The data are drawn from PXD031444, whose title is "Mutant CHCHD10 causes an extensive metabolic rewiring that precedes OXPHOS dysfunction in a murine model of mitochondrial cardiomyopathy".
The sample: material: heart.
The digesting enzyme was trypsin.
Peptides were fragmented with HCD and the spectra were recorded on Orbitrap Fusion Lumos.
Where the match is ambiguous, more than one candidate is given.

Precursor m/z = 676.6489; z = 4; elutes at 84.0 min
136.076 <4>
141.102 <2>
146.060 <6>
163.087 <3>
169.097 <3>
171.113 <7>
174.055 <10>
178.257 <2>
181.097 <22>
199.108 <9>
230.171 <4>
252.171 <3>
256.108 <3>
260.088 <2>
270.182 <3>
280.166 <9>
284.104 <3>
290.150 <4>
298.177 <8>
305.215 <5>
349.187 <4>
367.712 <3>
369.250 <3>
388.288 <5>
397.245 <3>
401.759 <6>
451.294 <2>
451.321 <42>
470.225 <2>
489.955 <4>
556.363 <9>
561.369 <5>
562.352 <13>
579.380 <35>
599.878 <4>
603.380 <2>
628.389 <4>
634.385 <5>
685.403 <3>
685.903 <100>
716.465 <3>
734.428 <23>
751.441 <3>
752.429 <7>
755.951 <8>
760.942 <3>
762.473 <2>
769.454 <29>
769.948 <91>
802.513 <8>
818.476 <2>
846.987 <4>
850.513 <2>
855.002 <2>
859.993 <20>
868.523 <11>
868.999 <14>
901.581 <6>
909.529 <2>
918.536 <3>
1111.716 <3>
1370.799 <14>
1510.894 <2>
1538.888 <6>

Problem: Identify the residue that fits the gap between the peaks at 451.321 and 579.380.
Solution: It works out to 128.059, which fits glutamine (Q) (residue mass 128.059).

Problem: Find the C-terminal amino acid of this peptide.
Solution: K, lysine.

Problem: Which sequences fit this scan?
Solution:
1. (tmtpro)-LRLDVPISGDPAPTVVW(kyn)QK(tmtpro) | 90%

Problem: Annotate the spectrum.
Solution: 141.102 -> int. PA-CO; 169.097 -> int. PA; 171.113 -> int. PT-CO; 181.097 -> int. PT-H2O; 199.108 -> int. PT; 260.088 -> int. SGD; 280.166 -> int. PIS-H2O; 290.150 -> int. VW(kyn); 298.177 -> int. PIS; 305.215 -> tag ion; 397.245 -> int. VPIS; 401.759 -> b4^2+; 451.294 -> b5^2+; 451.321 -> y1; 470.225 -> int. PISGD; 556.363 -> b7^2+; 561.369 -> y2-H2O; 562.352 -> y2-NH3; 579.380 -> y2; 599.878 -> b8^2+; 628.389 -> b9^2+; 685.903 -> b10^2+; 734.428 -> b11^2+; 751.441 -> y3-H2O; 752.429 -> y3-NH3; 760.942 -> b12-H2O^2+; 769.454 -> y3; 769.948 -> b12^2+; 802.513 -> b4; 818.476 -> b13^2+; 850.513 -> y4-H2O; 859.993 -> b14-H2O^2+; 868.523 -> y4; 868.999 -> b14^2+; 901.581 -> b5; 909.529 -> b15-H2O^2+; 918.536 -> b15^2+; 1111.716 -> b7; 1370.799 -> b10; 1510.894 -> a12; 1538.888 -> b12

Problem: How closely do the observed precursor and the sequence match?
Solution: We calculate m/z 676.6477, so the error is +1.8 ppm.

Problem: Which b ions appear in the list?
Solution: b4, b5, b7, b8, b9, b10, b11, b12, b13, b14 and b15.